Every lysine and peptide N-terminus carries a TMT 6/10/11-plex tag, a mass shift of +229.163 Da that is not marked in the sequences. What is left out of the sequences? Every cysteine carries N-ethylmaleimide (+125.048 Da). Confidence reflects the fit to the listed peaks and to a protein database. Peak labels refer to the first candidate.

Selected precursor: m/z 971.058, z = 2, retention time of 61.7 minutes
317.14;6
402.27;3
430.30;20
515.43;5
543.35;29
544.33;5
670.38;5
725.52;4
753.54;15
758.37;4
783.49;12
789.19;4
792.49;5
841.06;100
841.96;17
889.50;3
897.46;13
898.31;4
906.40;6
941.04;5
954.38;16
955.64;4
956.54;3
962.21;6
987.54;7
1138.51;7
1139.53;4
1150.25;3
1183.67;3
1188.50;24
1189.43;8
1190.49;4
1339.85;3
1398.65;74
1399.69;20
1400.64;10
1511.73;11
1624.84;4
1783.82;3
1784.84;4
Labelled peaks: 317.14 [b1], 402.27 [a2], 430.30 [b2], 515.43 [a3], 543.35 [b3], 544.33 [b3 isotope], 670.38 [b10^2+], 725.52 [a5], 753.54 [b5], 758.37 [y6], 783.49 [b12^2+], 841.06 [b13^2+], 897.46 [b14^2+], 954.38 [y8], 962.21 [precursor-18^2+], 987.54 [b7], 1183.67 [b9], 1188.50 [y10], 1189.43 [y10 isotope], 1339.85 [b10], 1398.65 [y12], 1399.69 [y12 isotope], 1511.73 [y13], 1624.84 [y14]
Ranked matches:
  SIIPLPHPVRPEDIE - 0.99
PTMs: only the fixed ones | Theoretical neutral mass: 1940.0934 Da | Intensity explained: 82% | Bonds covered: 10 of 14 | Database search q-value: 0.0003 | Measured neutral mass: 1940.101 Da

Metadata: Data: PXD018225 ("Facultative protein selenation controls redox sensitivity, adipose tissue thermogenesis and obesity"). Material from Mus musculus was analysed. Protease: trypsin. Setup: LTQ Orbitrap Velos, CID. MS2 resolution: low (0.5 m/z tolerance).